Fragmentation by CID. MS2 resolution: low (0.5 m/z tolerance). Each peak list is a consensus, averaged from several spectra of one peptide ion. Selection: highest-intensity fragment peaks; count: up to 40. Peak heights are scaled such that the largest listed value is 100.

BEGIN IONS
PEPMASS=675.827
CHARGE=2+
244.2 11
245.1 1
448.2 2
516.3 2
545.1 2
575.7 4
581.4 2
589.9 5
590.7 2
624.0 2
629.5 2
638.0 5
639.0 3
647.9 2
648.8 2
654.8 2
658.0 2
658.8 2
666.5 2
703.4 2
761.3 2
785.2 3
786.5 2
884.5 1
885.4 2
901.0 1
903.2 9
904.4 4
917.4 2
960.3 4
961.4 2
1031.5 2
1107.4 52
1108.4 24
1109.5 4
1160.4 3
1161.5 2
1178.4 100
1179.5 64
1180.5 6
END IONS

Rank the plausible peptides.
FDGFVHSIGFAPG
Assignment confidence: 0.99

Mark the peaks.
* 1178.4 = b11
* 1179.5 = b11 13C
* 1107.4 = b10
* 1108.4 = b10 13C
* 244.2 = y3
* 903.2 = b8
* 960.3 = b9
* 785.2 = y8
* 1160.4 = b11-H2O
* 885.4 = b8-H2O
* 1161.5 = b11-H2O 13C
* 516.3 = y10^2
* 961.4 = b9 13C